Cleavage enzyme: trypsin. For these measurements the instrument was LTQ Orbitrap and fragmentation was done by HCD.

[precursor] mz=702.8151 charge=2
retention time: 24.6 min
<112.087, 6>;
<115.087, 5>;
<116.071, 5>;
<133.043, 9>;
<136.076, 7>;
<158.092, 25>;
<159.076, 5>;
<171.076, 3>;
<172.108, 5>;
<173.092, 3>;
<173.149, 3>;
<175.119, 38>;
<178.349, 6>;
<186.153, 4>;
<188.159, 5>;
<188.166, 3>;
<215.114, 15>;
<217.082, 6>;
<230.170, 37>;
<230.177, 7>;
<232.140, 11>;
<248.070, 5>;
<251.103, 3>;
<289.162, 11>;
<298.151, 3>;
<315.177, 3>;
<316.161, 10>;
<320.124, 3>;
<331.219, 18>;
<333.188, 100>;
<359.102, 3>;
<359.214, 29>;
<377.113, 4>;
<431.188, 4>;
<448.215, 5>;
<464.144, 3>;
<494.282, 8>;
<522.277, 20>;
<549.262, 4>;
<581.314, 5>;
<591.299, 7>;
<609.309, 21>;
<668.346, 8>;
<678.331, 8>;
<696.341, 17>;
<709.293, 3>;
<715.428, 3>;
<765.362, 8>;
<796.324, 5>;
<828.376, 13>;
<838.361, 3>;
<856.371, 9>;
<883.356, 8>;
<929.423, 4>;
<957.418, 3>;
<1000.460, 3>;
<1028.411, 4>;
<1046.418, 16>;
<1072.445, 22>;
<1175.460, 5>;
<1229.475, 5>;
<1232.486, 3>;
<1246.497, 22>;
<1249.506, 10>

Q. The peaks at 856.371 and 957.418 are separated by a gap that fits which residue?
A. The spacing comes out at 101.047. That corresponds to threonine (T), residue mass 101.048.

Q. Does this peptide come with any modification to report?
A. Yes, namely a TMT 6/10/11-plex tag on the N-terminus and carbamidomethylation on C5.

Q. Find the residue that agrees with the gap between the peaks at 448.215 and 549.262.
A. The observed gap, 101.047, agrees with the residue mass of threonine (T), 101.048.

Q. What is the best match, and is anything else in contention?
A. (+229.16)-EYSSC(+57.02)TDTGR
Confidence in the match: 99%

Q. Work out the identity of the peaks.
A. 175.119 (y1) | 232.140 (y2) | 333.188 (y3) | 448.215 (y4) | 549.262 (y5) | 709.293 (y6) | 796.324 (y7) | 883.356 (y8) | 1046.418 (y9) | 359.214 (b1) | 522.277 (b2) | 609.309 (b3) | 696.341 (b4) | 856.371 (b5) | 957.418 (b6) | 1072.445 (b7) | 158.092 (y1-NH3) | 215.114 (y2-NH3) | 315.177 (y3-H2O) | 316.161 (y3-NH3) | 431.188 (y4-NH3) | 1028.411 (y9-H2O) | 591.299 (b3-H2O) | 678.331 (b4-H2O) | 838.361 (b5-H2O) | 331.219 (a1) | 494.282 (a2) | 581.314 (a3) | 668.346 (a4) | 828.376 (a5) | 929.423 (a6) | 159.076 (int. TG) | 217.082 (int. TD) | 248.070 (int. SC(+57.02)) | 251.103 (int. YS) | 359.102 (int. C(+57.02)TD-H2O) | 377.113 (int. C(+57.02)TD) | 464.144 (int. SC(+57.02)TD) | 112.087 (Imm-R-NH3) | 133.043 (Imm-C(cam)) | 136.076 (Imm-Y) | 230.170 (cleaved tag)

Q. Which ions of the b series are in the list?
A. b1, b2, b3, b4, b5, b6 and b7.

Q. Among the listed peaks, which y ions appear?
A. y1, y2, y3, y4, y5, y6, y7, y8 and y9.

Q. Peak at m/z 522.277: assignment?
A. m/z 522.277 is assigned as b2, that is, the first 2 residues (EY), charge 1+.

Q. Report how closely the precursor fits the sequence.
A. Calculated m/z: 702.8168; error: -2.4 ppm.